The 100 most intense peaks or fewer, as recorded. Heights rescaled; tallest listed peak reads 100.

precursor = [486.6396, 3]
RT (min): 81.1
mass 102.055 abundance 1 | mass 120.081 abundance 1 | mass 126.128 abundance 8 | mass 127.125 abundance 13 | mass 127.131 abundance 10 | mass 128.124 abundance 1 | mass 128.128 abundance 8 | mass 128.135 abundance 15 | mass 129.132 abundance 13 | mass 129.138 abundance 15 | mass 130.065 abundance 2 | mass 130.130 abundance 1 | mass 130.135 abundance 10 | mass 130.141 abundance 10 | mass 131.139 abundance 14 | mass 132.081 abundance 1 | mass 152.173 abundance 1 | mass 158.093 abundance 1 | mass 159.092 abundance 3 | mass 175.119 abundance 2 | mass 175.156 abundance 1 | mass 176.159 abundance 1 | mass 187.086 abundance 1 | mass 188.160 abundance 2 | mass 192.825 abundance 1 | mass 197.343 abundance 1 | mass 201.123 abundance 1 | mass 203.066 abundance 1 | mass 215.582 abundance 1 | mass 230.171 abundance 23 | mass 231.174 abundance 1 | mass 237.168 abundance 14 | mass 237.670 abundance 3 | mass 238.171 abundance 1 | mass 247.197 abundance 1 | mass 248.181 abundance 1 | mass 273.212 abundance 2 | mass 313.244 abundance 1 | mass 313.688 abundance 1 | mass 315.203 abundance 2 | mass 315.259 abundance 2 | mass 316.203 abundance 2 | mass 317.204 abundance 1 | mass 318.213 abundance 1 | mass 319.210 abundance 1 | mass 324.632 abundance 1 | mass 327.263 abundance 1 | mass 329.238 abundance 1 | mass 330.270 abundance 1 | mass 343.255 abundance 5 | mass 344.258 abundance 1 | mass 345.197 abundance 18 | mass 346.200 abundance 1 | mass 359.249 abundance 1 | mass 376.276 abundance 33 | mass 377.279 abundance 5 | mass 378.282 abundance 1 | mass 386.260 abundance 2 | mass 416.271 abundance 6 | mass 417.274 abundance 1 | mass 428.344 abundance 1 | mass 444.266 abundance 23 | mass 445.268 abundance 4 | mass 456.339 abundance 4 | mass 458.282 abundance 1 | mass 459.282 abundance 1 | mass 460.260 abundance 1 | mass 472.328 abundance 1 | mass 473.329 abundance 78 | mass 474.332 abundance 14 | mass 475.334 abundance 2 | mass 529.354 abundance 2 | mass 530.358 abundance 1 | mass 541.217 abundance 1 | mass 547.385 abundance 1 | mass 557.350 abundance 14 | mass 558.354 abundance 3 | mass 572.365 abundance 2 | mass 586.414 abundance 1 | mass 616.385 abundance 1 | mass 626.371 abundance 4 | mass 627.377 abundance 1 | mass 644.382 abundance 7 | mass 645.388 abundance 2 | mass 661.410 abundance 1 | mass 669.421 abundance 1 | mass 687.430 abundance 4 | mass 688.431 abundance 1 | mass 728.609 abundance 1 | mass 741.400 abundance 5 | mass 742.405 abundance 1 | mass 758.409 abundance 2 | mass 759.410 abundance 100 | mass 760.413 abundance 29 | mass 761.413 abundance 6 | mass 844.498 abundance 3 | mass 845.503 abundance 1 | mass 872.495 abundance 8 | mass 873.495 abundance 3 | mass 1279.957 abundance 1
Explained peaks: 102.06 [imm E] | 126.13 [tag reporter] | 127.13 [tag reporter] | 127.13 [tag reporter] | 128.12 [tag reporter] | 128.13 [tag reporter] | 128.14 [tag reporter] | 129.13 [tag reporter] | 129.14 [tag reporter] | 130.13 [tag reporter] | 130.14 [tag reporter] | 130.14 [tag reporter] | 131.14 [tag reporter] | 230.17 [cleaved tag] | 231.17 [cleaved tag 13C] | 237.17 [y2++] | 237.67 [y2++ 13C] | 238.17 [y2++ 13C2] | 315.26 [a1] | 343.26 [b1] | 344.26 [b1 13C] | 359.25 [y1-NH3] | 376.28 [y1] | 377.28 [y1 13C] | 378.28 [y1 13C2] | 473.33 [y2] | 474.33 [y2 13C] | 475.33 [y2 13C2] | 586.41 [y3] | 616.39 [a4] | 626.37 [b4-H2O] | 627.38 [b4-H2O 13C] | 644.38 [b4] | 645.39 [b4 13C] | 844.50 [a6] | 845.50 [a6 13C] | 872.50 [b6] | 873.50 [b6 13C]
Proposed peptide: [TMT6plex]-LAETLDIPK[TMT6plex]
Match probability: 0.75
Runners-up: [TMT6plex]-LAETDLIPK[TMT6plex] - 0.20
Measured neutral mass: 1456.897 Da

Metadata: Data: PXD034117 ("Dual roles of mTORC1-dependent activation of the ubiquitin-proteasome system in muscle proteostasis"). The sample was sourced from Mus musculus. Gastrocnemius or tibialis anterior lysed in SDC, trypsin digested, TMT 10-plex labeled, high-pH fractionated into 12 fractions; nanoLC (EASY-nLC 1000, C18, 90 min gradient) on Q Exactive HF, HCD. Experimental condition: material: skeletal muscle. Digest: trypsin. Spectra were acquired on Q Exactive HF.